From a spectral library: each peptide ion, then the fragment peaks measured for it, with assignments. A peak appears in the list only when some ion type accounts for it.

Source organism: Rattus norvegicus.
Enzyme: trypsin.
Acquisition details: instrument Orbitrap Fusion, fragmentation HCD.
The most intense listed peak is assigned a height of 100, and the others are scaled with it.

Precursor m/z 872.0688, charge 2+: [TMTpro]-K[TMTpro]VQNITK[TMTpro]
[305.214, 57] <cleaved tag>
[451.319, 59] <y1>
[539.848, 12] <b4²⁺>
[552.367, 60] <y2>
[665.455, 11] <y3>
[709.519, 21] <a1>
[737.516, 100] <b1>
[779.498, 17] <y4>
[808.595, 15] <a2>
[836.584, 37] <b2>
[863.560, 7] <precursor-NH3²⁺>
[890.532, 14] <y5-NH3>
[907.555, 17] <y5>
[964.645, 32] <b3>
[1006.619, 23] <y6>
[1078.684, 48] <b4>
[1163.781, 17] <a5>
[1191.770, 23] <b5>
[1292.825, 16] <b6>
Estimated confidence: high

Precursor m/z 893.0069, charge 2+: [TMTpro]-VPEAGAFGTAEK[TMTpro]
[120.081, 4] <imm. F>
[199.108, 3] <internal-PE-CO>
[227.102, 5] <internal-PE>
[298.140, 7] <internal-PEA>
[305.214, 54] <cleaved tag>
[376.288, 78] <a1>
[404.282, 100] <b1>
[426.198, 3] <internal-PEAGA>
[451.320, 36] <y1>
[562.352, 3] <y2-H2O>
[573.266, 3] <internal-PEAGAF>
[580.361, 10] <y2>
[630.377, 7] <b3>
[651.401, 10] <y3>
[701.413, 2] <b4>
[752.446, 5] <y4>
[758.434, 2] <b5>
[791.459, 3] <y5-H2O>
[809.468, 15] <y5>
[829.473, 6] <b6>
[956.535, 12] <y6>
[1027.573, 3] <y7>
[1084.593, 4] <y8>
[1155.629, 4] <y9>
[1363.712, 3] <y11-H2O>
[1381.725, 13] <y11>
Estimated confidence: high

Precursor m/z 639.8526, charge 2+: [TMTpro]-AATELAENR
[158.092, 17] <y1-NH3>
[173.092, 4] <internal-AT>
[175.119, 43] <y1>
[201.087, 7] <internal-AE>
[272.135, 40] <y2-NH3>
[284.124, 5] <internal-ATE-H2O>
[289.162, 100] <y2>
[302.134, 4] <internal-ATE>
[305.214, 14] <cleaved tag>
[348.256, 14] <a1>
[376.251, 34] <b1>
[415.219, 8] <internal-ATEL>
[418.204, 7] <y3>
[447.288, 20] <b2>
[472.215, 5] <y4-NH3>
[489.241, 10] <y4>
[530.325, 7] <b3-H2O>
[548.336, 15] <b3>
[585.299, 5] <y5-NH3>
[602.325, 48] <y5>
[649.384, 7] <a4>
[659.368, 10] <b4-H2O>
[677.378, 68] <b4>
[731.368, 7] <y6>
[790.462, 26] <b5>
[832.414, 7] <y7>
[861.499, 14] <b6>
[903.452, 13] <y8>
[990.543, 6] <b7>
Estimated confidence: high

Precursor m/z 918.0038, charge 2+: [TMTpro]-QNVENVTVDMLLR
[158.092, 9] <y1-NH3>
[175.119, 31] <y1>
[201.123, 8] <internal-VT>
[245.132, 6] <internal-ML>
[271.176, 9] <y2-NH3>
[288.203, 7] <y2>
[305.215, 22] <cleaved tag>
[384.259, 6] <y3-NH3>
[405.278, 12] <a1>
[433.272, 20] <b1>
[532.327, 100] <y4>
[547.316, 16] <b2>
[618.387, 10] <a3>
[646.383, 13] <b3>
[775.425, 24] <b4>
[847.470, 8] <y7>
[889.468, 15] <b5>
[988.537, 9] <b6>
[1060.578, 14] <y9>
[1071.574, 7] <b7-H2O>
[1189.621, 10] <y10>
[1303.675, 8] <b9>
[1402.734, 9] <y12>
Estimated confidence: high